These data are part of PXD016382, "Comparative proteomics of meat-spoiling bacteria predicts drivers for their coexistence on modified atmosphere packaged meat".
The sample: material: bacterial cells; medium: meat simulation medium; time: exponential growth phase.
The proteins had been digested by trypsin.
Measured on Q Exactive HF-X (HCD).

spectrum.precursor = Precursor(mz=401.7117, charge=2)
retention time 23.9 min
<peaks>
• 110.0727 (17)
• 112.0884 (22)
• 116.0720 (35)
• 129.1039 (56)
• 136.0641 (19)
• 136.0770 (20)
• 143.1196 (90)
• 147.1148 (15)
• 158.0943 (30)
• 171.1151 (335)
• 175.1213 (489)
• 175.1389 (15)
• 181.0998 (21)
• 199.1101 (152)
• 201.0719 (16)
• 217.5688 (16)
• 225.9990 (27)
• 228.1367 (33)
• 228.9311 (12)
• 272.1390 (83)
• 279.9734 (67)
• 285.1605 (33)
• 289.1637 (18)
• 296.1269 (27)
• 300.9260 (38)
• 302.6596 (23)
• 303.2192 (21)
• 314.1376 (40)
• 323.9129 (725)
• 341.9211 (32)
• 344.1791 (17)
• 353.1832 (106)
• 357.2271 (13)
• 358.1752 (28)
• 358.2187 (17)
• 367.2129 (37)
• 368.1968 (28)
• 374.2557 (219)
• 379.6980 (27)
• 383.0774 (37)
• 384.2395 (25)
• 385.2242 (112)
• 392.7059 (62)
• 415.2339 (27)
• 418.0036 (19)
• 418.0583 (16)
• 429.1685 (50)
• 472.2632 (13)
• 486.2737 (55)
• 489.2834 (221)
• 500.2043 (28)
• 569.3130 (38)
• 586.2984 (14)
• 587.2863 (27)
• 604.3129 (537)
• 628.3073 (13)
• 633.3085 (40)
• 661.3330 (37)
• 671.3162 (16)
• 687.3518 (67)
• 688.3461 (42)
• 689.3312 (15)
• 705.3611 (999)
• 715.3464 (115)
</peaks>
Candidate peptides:
1. PTDDAKR (99%)
Modifications: none
Formula: C32H55N11O13
Theoretical neutral mass: 801.3981 Da
Explained intensity: 63%
Bonds covered: 6 of 6
Cleavage: one end was not made by the enzyme
Residues whose order the peaks leave open: none
Matched peaks: 705.3611 -> y6, 604.3129 -> y5, 175.1213 -> y1, 171.1151 -> a2, 489.2834 -> y4, 374.2557 -> y3, 199.1101 -> b2, 353.1832 -> y6++, 687.3518 -> y6-H2O, 392.7059 -> precursor-H2O++, 429.1685 -> b4, 314.1376 -> b3, 158.0943 -> y1-NH3, 500.2043 -> b5, 296.1269 -> b3-H2O, 587.2863 -> y5-NH3, 302.6596 -> y5++, 112.0884 -> immonium R-NH3, 303.2192 -> y2, 181.0998 -> b2-H2O, 344.1791 -> y6-H2O++, 586.2984 -> y5-H2O, 628.3073 -> b6, 357.2271 -> y3-NH3